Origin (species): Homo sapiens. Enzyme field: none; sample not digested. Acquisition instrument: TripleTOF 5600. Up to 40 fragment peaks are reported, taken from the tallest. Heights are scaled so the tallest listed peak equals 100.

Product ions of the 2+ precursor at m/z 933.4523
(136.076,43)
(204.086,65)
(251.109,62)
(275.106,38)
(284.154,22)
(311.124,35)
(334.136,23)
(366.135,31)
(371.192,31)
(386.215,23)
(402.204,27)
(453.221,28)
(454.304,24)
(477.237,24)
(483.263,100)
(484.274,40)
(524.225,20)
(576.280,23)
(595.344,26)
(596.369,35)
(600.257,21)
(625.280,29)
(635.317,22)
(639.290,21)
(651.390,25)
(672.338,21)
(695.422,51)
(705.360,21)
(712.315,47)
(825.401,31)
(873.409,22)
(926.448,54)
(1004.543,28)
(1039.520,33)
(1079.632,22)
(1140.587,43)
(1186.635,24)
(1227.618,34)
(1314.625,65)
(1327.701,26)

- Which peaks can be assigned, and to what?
  311.124 y2 +YE, 625.280 y5 +KAD, 712.315 y6 +S, 825.401 y7 +L, 926.448 y8 +T, 1039.520 y9 +L, 1140.587 y10 +T, 1227.618 y11 +S, 1314.625 y12 +S, 639.290 b6, 705.360 y13-H2O²⁺, 334.136 b3-H2O, 136.076 imm. Y

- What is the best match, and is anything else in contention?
  STYSLSSTLTLSKADYE [secure, 99%]

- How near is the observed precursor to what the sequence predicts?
  Theory gives m/z 933.4544; the error is then -2.2 ppm.

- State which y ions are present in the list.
  y2, y5, y6, y7, y8, y9, y10, y11 and y12.

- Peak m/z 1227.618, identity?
  The annotation at m/z 1227.618 is y11, which stands for the last 11 residues (STLTLSKADYE), charge 1+.

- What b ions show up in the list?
  b6.